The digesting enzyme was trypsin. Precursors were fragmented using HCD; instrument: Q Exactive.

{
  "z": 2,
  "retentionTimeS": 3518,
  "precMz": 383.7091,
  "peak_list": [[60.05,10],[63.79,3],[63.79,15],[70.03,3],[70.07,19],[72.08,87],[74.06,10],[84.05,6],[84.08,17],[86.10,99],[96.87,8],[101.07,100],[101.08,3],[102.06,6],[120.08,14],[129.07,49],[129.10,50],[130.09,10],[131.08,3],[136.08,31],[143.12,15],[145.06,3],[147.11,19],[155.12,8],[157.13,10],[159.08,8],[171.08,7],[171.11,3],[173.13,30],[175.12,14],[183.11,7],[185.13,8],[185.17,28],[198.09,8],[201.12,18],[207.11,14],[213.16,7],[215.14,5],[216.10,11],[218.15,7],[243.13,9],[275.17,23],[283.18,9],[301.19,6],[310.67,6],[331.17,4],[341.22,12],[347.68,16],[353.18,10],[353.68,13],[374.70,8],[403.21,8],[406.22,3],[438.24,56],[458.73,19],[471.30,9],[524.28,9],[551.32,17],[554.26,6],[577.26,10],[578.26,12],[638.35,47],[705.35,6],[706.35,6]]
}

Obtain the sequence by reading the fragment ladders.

The 2+ precursor ion, m/z 383.7091, has neutral mass 765.404 Da.

y ladder (C-terminus first), start = water + proton (19.018):
y1 147.11: +128.09 = K
y2 218.15: +71.04 = A
y3 275.17: +57.02 = G
y4 438.24: +163.07 = Y
y5 551.32: +113.08 = L/I
y6 638.35: +87.03 = S
The gap from the last y ion to the whole peptide (MH+) is 128.06, which corresponds to a gap that may be Q, or A + G (this step gives no order)

With a proton (1.007) as the starting point, the b ladder from the N-terminus reads:
b? 129.07: +128.06 = a gap that may be Q, or A + G (this step gives no order)
b? 216.10: +87.03 = S

These singly charged ions give only part of the sequence: [gap 128.06]SLYGAK. L = Leu or Ile.

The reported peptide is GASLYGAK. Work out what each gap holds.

- GA: calculated 128.059, observed 128.06
Calculated mass 765.402 Da; observed 765.404 Da.

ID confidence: secure
Labelled peaks:
60.05	imm S
84.08	imm K-NH3
86.10	imm L/I
101.07	a2
129.07	b2
129.10	y1-H2O
130.09	y1-NH3
131.08	int(AS-CO)
136.08	imm Y
147.11	y1
159.08	int(AS)
198.09	b3-H2O
201.12	y2-NH3
216.10	b3
218.15	y2
275.17	y3
310.67	y6-H2O(2+)
374.70	parent-H2O(2+)
438.24	y4
551.32	y5
638.35	y6